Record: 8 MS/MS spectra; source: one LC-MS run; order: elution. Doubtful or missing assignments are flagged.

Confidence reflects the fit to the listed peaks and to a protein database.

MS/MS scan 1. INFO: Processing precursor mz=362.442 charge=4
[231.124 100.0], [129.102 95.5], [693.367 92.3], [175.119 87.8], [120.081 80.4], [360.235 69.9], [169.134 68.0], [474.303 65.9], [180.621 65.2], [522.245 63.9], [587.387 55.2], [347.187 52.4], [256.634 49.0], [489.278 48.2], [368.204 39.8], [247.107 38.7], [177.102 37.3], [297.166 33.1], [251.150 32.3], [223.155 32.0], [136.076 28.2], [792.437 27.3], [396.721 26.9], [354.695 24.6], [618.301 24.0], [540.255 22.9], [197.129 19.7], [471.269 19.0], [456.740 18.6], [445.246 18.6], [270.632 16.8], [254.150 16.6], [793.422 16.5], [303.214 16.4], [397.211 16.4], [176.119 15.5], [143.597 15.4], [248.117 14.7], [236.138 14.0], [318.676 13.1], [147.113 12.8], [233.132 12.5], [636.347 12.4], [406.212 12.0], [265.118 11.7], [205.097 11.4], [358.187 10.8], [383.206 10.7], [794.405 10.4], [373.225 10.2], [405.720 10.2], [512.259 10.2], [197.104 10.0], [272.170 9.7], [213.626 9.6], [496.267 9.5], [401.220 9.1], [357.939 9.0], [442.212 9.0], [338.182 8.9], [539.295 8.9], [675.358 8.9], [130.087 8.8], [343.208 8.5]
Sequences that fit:
1. EYKHPVGFEGKR, probability 0.99
Labelled peaks: y6 (693.37); y1 (175.12); immonium F (120.08); y3 (360.24); int. PV-CO (169.13); y3++ (180.62); y6++ (347.19); y4 (489.28); int. GF-CO (177.10); y8+++ (297.17); immonium Y (136.08); y7 (792.44); y7++ (396.72); b4-H2O (540.26); int. PV (197.13); y4-H2O (471.27); y8++ (445.25); b4-H2O++ (270.63); int. PVG (254.15); y2 (303.21); y2-NH3++ (143.60); y4-H2O++ (236.14); y5++ (318.68); y5 (636.35); b7++ (406.21); a2 (265.12); int. GF (205.10); precursor-NH3++++ (358.19); int. PVGF (401.22); precursor-H2O++++ (357.94); y6-H2O++ (338.18); y6-H2O (675.36); y3-NH3 (343.21)

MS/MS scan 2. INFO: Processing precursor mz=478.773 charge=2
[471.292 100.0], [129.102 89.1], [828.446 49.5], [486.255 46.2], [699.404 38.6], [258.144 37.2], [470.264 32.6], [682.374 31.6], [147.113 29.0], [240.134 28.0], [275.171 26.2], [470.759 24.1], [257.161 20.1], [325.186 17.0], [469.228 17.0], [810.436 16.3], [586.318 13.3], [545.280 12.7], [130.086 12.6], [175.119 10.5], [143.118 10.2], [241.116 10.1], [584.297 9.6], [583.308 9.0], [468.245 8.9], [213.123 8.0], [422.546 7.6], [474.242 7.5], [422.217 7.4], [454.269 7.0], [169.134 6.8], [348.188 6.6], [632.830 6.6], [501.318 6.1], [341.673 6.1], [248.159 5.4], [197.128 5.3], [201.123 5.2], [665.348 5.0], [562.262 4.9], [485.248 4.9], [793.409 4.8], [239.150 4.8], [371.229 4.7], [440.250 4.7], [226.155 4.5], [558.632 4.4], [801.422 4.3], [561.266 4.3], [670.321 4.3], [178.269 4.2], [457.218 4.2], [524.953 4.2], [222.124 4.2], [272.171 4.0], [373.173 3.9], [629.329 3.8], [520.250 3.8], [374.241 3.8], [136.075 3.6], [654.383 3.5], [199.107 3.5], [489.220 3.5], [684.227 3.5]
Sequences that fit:
1. EKLDNLPK, probability 0.95
Labelled peaks: y4 (471.29); y1-H2O (129.10); b4 (486.26); y6 (699.40); b2 (258.14); precursor-NH3++ (470.26); y6-NH3 (682.37); y1 (147.11); b2-H2O (240.13); int. NLP (325.19); b4-NH3 (469.23); b7 (810.44); y5 (586.32); y1-NH3 (130.09); b2-NH3 (241.12); b4-H2O (468.25); y4-NH3 (454.27); b6-H2O++ (348.19); b7-NH3 (793.41); b3 (371.23); y2-H2O (226.16)

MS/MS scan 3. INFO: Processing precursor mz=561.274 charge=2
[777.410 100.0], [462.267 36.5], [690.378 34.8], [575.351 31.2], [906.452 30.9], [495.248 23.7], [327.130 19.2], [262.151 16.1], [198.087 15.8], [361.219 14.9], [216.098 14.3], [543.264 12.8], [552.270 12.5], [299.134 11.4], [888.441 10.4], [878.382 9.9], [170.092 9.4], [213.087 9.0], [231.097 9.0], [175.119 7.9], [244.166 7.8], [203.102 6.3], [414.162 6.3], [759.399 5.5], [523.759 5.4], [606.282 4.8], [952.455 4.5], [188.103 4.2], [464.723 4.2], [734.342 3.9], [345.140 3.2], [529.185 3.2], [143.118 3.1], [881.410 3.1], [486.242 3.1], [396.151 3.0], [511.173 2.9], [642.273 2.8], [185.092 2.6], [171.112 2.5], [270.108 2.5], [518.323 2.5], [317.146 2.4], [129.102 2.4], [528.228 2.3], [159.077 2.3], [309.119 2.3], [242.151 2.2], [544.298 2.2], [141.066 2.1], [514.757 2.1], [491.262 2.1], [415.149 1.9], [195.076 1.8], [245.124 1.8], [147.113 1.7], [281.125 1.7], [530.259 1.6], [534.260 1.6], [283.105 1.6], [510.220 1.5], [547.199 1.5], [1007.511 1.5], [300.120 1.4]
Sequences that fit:
1. GGTESDLTVSR, probability 0.99
Labelled peaks: y7 (777.41); y4 (462.27); y6 (690.38); y5 (575.35); y8 (906.45); y9-H2O++ (495.25); b4-H2O (327.13); y2 (262.15); b3-H2O (198.09); y3 (361.22); b3 (216.10); precursor-H2O++ (552.27); y8-H2O (888.44); int. TE-H2O (213.09); int. TE (231.10); y1 (175.12); int. TE-CO (203.10); b5-H2O (414.16); y7-H2O (759.40); y10-H2O++ (523.76); a3 (188.10); b4 (345.14); b6-H2O (529.19); b7-H2O (642.27); a4 (317.15); int. GT (159.08); int. GT-H2O (141.07); y2-NH3 (245.12); b6 (547.20)

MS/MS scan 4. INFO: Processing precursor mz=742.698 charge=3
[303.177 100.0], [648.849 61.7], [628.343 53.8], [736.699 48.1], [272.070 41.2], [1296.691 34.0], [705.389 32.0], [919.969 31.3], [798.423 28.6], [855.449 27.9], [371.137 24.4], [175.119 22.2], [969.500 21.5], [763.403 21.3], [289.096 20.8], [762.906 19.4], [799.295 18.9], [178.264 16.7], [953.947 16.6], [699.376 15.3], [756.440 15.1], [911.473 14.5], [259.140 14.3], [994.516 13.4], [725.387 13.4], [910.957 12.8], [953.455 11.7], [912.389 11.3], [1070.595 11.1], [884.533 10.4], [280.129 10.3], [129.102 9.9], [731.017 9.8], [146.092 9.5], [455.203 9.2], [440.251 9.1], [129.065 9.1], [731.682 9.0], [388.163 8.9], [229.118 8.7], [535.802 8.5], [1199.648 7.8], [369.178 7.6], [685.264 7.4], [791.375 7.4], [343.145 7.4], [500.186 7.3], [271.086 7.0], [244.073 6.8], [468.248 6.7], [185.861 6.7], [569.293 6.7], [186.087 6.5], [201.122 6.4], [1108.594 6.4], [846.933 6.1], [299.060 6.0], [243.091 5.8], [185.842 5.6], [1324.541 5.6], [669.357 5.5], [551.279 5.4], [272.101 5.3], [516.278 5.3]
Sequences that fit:
1. QC[Carbamidomethyl]VENADLPEGEKKPIDQR, probability 0.99
Labelled peaks: y2 (303.18); y11++ (648.85); y5 (628.34); precursor-H2O+++ (736.70); b2-NH3 (272.07); y11 (1296.69); y12++ (705.39); y16++ (919.97); y14++ (798.42); y15++ (855.45); b3-NH3 (371.14); y1 (175.12); y17++ (969.50); y13++ M+1 (763.40); b2 (289.10); y13++ (762.91); b17-NH3++ (953.95); y6 (756.44); y16-H2O++ (910.96); b17-H2O++ (953.46); b8-H2O (912.39); y9 (1070.60); y7 (884.53); b3 (388.16); int. VE (229.12); y9++ (535.80); y10 (1199.65); b6-NH3 (685.26); b4-NH3 (500.19); b2-H2O (271.09); int. NA (186.09); int. VE-CO (201.12); y15-NH3++ (846.93); b12-H2O (1324.54); int. PEGEKK (669.36)

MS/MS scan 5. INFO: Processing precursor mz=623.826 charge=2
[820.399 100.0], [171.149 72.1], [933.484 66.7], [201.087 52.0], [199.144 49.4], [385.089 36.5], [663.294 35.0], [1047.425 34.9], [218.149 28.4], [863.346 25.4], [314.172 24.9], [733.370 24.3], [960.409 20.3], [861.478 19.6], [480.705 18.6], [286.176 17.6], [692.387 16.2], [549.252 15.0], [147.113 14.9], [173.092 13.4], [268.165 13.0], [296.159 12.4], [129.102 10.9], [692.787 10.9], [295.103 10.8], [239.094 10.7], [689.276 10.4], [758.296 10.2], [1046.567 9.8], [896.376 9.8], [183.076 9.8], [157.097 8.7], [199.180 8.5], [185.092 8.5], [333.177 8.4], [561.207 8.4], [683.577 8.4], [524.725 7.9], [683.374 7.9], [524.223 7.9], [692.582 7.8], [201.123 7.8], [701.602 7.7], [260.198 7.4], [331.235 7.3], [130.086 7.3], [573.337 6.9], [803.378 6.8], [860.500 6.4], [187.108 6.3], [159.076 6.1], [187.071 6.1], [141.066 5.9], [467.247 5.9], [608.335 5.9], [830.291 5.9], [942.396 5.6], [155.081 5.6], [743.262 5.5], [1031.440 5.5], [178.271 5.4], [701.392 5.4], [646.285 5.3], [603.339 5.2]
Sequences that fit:
1. EAILSC[Carbamidomethyl]NQALK, probability 0.99
Labelled peaks: y7 (820.40); y8 (933.48); b2 (201.09); b3 (314.17); y6 (733.37); a3 (286.18); y1 (147.11); a2 (173.09); b3-H2O (296.16); y1-H2O (129.10); y9 (1046.57); b2-H2O (183.08); y2 (260.20); y3 (331.24); y1-NH3 (130.09); y5 (573.34); y7-NH3 (803.38); y8++ (467.25)

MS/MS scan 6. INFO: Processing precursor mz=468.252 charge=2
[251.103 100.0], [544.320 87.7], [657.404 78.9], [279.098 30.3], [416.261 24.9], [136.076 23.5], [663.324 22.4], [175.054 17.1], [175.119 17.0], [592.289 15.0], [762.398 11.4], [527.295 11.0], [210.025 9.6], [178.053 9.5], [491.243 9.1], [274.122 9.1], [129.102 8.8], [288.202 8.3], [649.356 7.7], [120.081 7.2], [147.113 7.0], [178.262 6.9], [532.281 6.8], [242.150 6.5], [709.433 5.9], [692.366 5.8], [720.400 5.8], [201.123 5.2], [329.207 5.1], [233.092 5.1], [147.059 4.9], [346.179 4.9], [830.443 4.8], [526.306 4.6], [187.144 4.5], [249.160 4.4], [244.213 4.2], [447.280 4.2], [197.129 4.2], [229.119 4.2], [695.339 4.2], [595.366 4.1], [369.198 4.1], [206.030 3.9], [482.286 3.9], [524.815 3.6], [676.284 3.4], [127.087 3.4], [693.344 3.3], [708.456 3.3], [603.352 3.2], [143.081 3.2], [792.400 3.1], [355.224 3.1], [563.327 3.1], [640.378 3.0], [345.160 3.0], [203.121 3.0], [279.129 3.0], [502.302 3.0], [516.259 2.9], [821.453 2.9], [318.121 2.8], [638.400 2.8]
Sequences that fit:
1. DYIQQLR, probability 0.99
Labelled peaks: a2 (251.10); y4 (544.32); y5 (657.40); b2 (279.10); y3 (416.26); immonium Y (136.08); y1 (175.12); y4-NH3 (527.30); y2 (288.20); int. IQ (242.15); y5++ (329.21); y4-H2O (526.31); y5-NH3 (640.38)

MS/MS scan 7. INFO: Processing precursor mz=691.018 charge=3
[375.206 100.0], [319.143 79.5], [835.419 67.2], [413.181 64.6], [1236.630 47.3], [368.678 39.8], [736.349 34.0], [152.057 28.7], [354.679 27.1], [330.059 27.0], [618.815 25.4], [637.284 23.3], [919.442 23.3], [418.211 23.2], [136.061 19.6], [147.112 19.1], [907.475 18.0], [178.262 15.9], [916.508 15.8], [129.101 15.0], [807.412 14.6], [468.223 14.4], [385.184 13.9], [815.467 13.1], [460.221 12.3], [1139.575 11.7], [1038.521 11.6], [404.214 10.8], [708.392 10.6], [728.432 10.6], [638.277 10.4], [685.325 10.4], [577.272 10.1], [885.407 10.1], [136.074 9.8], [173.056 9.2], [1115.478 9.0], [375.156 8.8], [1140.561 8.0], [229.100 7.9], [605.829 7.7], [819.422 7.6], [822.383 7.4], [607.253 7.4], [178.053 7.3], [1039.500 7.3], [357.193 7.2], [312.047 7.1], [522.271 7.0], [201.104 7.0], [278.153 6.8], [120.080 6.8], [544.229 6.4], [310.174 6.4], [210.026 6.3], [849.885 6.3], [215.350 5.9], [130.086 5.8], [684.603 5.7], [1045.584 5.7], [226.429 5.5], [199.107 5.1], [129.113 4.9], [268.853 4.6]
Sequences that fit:
1. NRHNDVVPTMAQGVLEYK, probability 0.50
2. NRHNDVVPTMAQGVIEYK, probability 0.50
Mass alone cannot separate the I and L versions.
Labelled peaks (top candidate): b5++ (319.14); b7 (835.42); y11 (1236.63); b6++ (368.68); b6 (736.35); y11++ (618.82); b5 (637.28); b7++ (418.21); y1 (147.11); y8 (907.48); y1-H2O (129.10); y10 (1139.58); y9 (1038.52); y6 (708.39); immonium Y (136.07); y7-NH3 (819.42); y2 (310.17); y1-NH3 (130.09); int. PT (199.11); immonium R (129.11)

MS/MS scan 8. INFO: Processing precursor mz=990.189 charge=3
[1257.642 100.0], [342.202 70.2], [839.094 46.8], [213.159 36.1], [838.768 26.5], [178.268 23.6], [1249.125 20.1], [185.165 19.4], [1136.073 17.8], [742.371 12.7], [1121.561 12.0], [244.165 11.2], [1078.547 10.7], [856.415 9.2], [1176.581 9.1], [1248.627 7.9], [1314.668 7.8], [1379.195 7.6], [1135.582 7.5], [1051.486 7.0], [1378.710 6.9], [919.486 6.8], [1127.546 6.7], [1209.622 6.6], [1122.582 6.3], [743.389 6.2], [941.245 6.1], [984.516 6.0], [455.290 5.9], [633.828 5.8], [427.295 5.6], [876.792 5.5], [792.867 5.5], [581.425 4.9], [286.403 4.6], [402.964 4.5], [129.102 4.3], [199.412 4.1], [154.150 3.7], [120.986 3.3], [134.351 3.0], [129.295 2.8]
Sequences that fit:
1. IVEIPFNSTNKYQLSIHKNPNASEPK, probability 0.90
Labelled peaks: y22++ (1257.64); b3 (342.20); b2 (213.16); y22-NH3++ (1249.13); a2 (185.17); y7 (742.37); y10 (1121.56); y2 (244.17); y19++ (1078.55); y8 (856.42); y22-H2O++ (1248.63); y20++ (1135.58); y24++ (1378.71); y9 (984.52); b4 (455.29); y1-H2O (129.10)

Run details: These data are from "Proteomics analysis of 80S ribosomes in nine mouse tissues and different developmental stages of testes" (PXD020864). Sample from Mus musculus. The sample: material: kidney; time: adult; extract: 80S ribosome (monosome) proteins. Cleavage enzyme: trypsin. Mass spectrometer Orbitrap Fusion Lumos, fragmentation HCD.